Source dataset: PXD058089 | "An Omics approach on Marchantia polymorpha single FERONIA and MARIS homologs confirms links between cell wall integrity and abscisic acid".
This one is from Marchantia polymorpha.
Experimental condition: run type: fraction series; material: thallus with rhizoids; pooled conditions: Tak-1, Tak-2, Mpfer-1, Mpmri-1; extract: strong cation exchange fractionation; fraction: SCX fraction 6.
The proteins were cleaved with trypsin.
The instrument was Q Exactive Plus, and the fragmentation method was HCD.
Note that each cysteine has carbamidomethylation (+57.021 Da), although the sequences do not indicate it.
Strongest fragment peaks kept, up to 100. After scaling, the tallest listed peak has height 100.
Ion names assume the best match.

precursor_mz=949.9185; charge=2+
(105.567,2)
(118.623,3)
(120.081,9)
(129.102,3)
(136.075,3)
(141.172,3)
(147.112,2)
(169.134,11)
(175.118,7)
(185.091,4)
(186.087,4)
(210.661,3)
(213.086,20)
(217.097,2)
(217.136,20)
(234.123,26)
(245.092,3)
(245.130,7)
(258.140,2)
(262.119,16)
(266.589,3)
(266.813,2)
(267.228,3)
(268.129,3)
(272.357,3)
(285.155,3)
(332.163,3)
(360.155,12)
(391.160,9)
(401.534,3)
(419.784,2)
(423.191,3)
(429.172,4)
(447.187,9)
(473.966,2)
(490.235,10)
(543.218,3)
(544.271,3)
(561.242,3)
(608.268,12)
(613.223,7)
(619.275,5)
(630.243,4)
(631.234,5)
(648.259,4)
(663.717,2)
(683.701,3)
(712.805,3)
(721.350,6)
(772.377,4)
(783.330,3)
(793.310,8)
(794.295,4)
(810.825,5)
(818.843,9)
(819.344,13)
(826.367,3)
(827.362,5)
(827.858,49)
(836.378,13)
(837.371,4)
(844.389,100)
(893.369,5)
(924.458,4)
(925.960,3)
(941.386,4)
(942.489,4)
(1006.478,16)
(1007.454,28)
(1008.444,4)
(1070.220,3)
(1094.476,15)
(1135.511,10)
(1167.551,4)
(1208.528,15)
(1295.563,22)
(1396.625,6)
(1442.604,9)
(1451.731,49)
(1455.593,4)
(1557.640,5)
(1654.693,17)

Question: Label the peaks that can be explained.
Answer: 844.389 y7, 827.858 y14^2, 1007.454 y8, 1295.563 y11, 217.136 a2, 213.086 int PD, 1654.693 y14, 1094.476 y9, 1208.528 y10, 819.344 y14-17^2, 360.155 int PDF, 490.235 y4, 120.081 imm. F, 447.187 int PDFS, 1442.604 y12, 818.843 y14-18^2, 245.130 b2, 175.118 y1, 893.369 y15^2, 827.362 y7-17, 619.275 y5, 1557.640 y13, 648.259 int PDFSNS, 941.386 precursor-17^2, 185.091 int PD-28, 826.367 y7-18, 136.075 imm. Y, 712.805 y12-18^2

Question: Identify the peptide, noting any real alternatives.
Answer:
  LMPDFSNSYPQENNSR, probability 99%

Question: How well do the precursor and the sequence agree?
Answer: Error in ppm: -2.1 (calculated m/z 949.9205).

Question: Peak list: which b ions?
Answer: b2.

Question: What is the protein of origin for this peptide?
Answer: ribonuclease Z (Mp_7g11230, A0AAF6BYC6), residues 385 to 400 (not unique: other genes encoding it, 1).